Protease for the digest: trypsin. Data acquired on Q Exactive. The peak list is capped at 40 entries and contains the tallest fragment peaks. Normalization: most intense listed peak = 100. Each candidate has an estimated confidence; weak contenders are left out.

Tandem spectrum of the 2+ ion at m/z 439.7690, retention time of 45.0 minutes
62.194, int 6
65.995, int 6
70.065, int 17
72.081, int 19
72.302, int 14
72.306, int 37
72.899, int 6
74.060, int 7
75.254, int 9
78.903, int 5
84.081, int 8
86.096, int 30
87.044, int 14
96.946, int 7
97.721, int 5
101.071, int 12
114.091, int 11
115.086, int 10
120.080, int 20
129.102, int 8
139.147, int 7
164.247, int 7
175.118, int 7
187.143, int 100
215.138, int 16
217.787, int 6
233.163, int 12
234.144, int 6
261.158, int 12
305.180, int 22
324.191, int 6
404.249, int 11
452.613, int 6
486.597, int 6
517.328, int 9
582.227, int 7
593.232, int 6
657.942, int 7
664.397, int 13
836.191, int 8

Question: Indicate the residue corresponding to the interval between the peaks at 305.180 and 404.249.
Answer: A residue mass of 99.068, that of valine (V), matches the observed gap of 99.069.

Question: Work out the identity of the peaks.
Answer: [(234.144, "y2"), (305.180, "y3"), (404.249, "y4"), (517.328, "y5"), (664.397, "y6"), (215.138, "b2"), (129.102, "y1-H2O"), (324.191, "y6-NH3++"), (74.060, "a1"), (187.143, "a2"), (233.163, "int(LF-CO)"), (261.158, "int(LF)"), (72.081, "V immonium"), (84.081, "K-NH3 immonium"), (86.096, "L/I immonium"), (120.080, "F immonium")]

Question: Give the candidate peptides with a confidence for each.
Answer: TLFLVASK, probability 0.99

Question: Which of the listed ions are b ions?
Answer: b2.

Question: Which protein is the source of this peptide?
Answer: Glucose-6-phosphate isomerase (NITMOv2_0275, A0A0K2G769), residues 134 to 141.

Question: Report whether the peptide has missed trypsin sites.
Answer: Missed cleavages: none.

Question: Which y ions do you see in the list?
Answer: y2, y3, y4, y5 and y6.